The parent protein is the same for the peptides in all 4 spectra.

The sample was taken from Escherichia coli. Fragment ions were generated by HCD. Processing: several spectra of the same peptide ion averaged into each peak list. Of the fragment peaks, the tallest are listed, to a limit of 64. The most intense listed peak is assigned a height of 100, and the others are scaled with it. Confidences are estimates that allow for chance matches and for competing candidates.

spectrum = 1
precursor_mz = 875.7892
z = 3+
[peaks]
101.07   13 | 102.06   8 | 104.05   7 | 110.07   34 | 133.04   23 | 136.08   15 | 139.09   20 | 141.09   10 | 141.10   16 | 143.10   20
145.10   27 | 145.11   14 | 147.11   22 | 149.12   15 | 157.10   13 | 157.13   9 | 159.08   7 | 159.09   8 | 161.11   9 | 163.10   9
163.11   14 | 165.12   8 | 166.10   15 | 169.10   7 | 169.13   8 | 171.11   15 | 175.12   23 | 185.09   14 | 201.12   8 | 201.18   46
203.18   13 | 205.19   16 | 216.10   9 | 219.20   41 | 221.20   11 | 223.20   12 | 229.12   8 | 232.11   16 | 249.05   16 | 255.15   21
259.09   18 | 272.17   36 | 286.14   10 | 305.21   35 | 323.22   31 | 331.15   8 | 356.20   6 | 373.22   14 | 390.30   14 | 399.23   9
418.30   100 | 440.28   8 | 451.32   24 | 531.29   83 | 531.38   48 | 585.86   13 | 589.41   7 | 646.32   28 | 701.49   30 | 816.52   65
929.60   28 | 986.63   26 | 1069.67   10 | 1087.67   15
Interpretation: (+304.21)-IIGIDLGTTNSC(+57.02)VAIM(+15.99)DGTTPR
Reliability: near certain, 99%
Labelled peaks: 104.05 (imm. M), 133.04 (imm. C(cam)), 159.08 (int GT), 171.11 (int IG), 175.12 (y1), 201.12 (int ID-CO), 216.10 (int TN), 229.12 (int ID), 255.15 (y2-NH3), 272.17 (y2), 286.14 (int GID), 305.21 (intact tag), 331.15 (int C(+57.02)VA), 356.20 (y3-NH3), 373.22 (y3), 390.30 (a1), 399.23 (int IGID), 418.30 (b1), 531.29 (y5), 531.38 (b2), 646.32 (y6), 701.49 (b4), 816.52 (b5), 929.60 (b6), 986.63 (b7), 1069.67 (b8-H2O), 1087.67 (b8)

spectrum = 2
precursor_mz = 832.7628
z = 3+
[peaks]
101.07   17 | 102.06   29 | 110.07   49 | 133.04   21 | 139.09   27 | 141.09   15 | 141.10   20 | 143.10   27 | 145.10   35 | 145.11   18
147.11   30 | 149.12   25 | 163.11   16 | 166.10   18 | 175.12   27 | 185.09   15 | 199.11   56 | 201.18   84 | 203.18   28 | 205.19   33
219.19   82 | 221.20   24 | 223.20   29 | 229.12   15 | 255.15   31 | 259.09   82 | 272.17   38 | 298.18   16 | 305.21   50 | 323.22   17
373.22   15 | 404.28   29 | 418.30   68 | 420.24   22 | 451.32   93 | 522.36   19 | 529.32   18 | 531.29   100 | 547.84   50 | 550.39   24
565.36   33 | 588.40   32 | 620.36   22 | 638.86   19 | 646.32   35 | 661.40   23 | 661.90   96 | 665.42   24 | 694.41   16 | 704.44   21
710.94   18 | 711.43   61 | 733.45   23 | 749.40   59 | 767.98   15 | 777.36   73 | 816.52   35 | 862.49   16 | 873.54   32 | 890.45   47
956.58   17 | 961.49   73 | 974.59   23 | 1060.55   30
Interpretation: (+304.21)-IGIDLGTTNSC(+57.02)VAIMDGTTPR
Reliability: near certain, 99%
Labelled peaks: 133.04 (imm. C(cam)), 175.12 (y1), 255.15 (y2-NH3), 272.17 (y2), 305.21 (intact tag), 373.22 (y3), 418.30 (b1), 531.29 (y5), 588.40 (b3), 646.32 (y6), 777.36 (y7), 816.52 (b5), 873.54 (b6), 890.45 (y8), 956.58 (b7-H2O), 961.49 (y9), 974.59 (b7), 1060.55 (y10)

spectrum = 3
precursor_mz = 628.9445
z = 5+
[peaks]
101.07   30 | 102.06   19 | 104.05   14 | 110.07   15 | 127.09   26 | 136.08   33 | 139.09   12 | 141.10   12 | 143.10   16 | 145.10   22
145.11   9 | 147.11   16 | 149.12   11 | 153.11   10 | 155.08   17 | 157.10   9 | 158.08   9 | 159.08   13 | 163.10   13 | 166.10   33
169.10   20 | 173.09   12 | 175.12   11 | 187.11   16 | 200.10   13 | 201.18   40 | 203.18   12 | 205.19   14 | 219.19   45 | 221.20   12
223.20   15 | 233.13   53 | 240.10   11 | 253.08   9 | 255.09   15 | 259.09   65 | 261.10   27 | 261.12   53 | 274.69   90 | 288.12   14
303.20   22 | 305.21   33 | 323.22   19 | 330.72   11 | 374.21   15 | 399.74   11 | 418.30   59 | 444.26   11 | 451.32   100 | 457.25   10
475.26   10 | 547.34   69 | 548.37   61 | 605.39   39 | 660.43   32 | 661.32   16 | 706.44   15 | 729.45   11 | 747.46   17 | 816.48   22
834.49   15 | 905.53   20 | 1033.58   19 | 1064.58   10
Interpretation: (+304.21)-IELSSAQQTDVNLPYITADATGPK(+304.21)
Reliability: near certain, 99%
Labelled peaks: 101.07 (imm. Q), 102.06 (imm. E), 127.09 (int GP-CO), 136.08 (imm. Y), 145.10 (int TA-CO), 155.08 (int GP), 159.08 (int SA), 173.09 (int TA), 200.10 (int AQ), 233.13 (int PY-CO), 261.12 (int PY), 274.69 (y2^2), 288.12 (int TAD), 303.20 (y3^2), 305.21 (intact tag), 374.21 (int LPY), 418.30 (b1), 451.32 (y1), 475.26 (int PYIT), 547.34 (b2), 548.37 (y2), 605.39 (y3), 660.43 (b3), 661.32 (int PYITAD), 706.44 (y4), 729.45 (b4-H2O), 747.46 (b4), 816.48 (b5-H2O), 834.49 (b5), 905.53 (b6), 1033.58 (b7), 1064.58 (y8)

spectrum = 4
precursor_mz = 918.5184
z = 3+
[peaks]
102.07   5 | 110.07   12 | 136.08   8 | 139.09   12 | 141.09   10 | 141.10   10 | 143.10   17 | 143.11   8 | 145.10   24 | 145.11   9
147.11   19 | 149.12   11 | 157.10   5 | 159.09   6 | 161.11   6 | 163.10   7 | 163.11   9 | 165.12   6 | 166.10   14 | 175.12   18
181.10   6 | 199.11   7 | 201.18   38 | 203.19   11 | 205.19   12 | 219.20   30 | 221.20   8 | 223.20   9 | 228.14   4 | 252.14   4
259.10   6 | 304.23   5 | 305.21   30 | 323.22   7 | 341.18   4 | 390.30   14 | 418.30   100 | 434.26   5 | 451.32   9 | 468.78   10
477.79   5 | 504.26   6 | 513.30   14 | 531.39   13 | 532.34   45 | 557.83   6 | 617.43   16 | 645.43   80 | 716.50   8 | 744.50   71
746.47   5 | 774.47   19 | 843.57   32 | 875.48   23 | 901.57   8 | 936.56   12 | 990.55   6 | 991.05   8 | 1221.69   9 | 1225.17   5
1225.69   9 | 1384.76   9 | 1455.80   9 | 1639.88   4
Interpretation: (+304.21)-IINEPTAAALAYGLDK(+304.21)GTGNR
Reliability: near certain, 99%
Labelled peaks: 136.08 (imm. Y), 175.12 (y1), 305.21 (intact tag), 341.18 (int PTAA), 390.30 (a1), 418.30 (b1), 468.78 (y6^2), 504.26 (y5), 531.39 (b2), 617.43 (a3), 645.43 (b3), 746.47 (a4), 774.47 (b4), 936.56 (y6), 990.55 (y17^2), 991.05 (y17^2 isotope), 1221.69 (y9), 1384.76 (y10), 1455.80 (y11), 1639.88 (y13)

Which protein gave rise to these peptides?
Chaperone protein DnaK (dnaK, P0A6Y8).

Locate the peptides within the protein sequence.
IIGIDLGTTNSCVAIMDGTTPR (4-25), IGIDLGTTNSCVAIMDGTTPR (5-25), IINEPTAAALAYGLDKGTGNR (168-188), IELSSAQQTDVNLPYITADATGPK (271-294).

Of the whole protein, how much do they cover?
11%, that is 67 of 638 residues.